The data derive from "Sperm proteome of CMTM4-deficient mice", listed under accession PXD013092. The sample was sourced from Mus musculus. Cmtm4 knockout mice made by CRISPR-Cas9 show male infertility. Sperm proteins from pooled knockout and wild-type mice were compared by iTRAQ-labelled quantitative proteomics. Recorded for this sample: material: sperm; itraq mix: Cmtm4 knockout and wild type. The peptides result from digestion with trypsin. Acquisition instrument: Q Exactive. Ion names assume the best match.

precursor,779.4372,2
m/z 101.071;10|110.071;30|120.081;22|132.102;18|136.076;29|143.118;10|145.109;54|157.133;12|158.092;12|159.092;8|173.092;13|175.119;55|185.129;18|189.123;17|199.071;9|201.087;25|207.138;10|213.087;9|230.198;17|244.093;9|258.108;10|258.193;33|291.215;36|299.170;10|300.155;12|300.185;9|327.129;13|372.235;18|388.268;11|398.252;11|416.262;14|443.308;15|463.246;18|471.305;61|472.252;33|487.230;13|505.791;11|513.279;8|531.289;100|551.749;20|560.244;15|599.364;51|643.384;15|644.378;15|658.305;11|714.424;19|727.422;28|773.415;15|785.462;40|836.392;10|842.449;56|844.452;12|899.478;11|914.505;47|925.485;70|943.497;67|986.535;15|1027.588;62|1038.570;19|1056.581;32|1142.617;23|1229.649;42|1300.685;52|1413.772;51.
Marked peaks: 175.119 [y1] | 643.384 [y6] | 714.424 [y7] | 785.462 [y8] | 914.505 [y9] | 1027.588 [y10] | 1142.617 [y11] | 1229.649 [y12] | 1300.685 [y13] | 258.193 [b1] | 416.262 [b3] | 531.289 [b4] | 644.378 [b5] | 773.415 [b6] | 844.452 [b7] | 986.535 [b9] | 158.092 [y1-NH3] | 398.252 [b3-H2O] | 513.279 [b4-H2O] | 230.198 [a1] | 388.268 [a3] | 299.170 [int(AVQ)] | 101.071 [Q immonium] | 145.109 [tag ion]
Leading candidate: [iTRAQ4plex]-LASDIEAAAVQAVR, probability 0.99
Modified residues: an iTRAQ 4-plex tag on the N-terminus | Molecular formula: C64[13C]3H116N19[15N]O22 | Precursor mass error: -2.9 ppm | Matched intensity: 43% | Bonds covered: 10 of 13 | From protein: GDH/6PGL endoplasmic bifunctional protein (H6pd, Q8CFX1)